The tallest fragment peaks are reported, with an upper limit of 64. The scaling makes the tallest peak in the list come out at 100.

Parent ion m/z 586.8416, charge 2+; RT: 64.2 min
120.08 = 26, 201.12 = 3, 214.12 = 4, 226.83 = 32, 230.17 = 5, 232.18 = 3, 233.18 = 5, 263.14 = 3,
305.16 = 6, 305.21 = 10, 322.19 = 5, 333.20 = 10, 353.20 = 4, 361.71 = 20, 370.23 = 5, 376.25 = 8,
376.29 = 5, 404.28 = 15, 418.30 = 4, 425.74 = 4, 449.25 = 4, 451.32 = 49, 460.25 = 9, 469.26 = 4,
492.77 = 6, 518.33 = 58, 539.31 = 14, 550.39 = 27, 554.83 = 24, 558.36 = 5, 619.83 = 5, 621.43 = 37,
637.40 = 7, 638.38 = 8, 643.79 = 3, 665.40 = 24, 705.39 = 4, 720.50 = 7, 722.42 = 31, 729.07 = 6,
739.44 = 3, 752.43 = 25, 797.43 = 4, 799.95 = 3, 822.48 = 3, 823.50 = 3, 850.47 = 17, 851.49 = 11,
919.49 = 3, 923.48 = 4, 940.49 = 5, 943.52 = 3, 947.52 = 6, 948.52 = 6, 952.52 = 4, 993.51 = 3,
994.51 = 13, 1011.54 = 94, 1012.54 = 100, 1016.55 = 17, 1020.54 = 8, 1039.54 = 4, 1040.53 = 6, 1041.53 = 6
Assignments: {"322.19": "y2 +FR", "797.43": "y6", "376.25": "b1 +(tmtpro)-A", "539.31": "b2 +Y", "638.38": "b3 +V", "752.43": "b4 +N", "851.49": "b5 +V", "305.16": "y2-NH3", "823.50": "a5", "120.08": "F immonium", "305.21": "whole tag"}
Candidate sequences:
#1 (tmtpro)-AYVNVFR - 0.90
Precursor mass error: +1.0 ppm | Share of listed intensity explained: 14% | Backbone bonds with an ion: 5 of 6 | Precursor neutral mass: 1171.669 Da | Stretches of unproven order: F6-R7
Probably co-isolated: (tmtpro)-VNFGQSTVAVK(tmtpro), 3+, precursor 586.68. Ions: y1 451.32, b2 518.33, y2 550.39, y3 621.43, b3 665.40, y4 720.50, b4 722.42, b5 850.47

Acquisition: Proteolytic enzyme: trypsin. Instrument for these spectra: Orbitrap Fusion Lumos.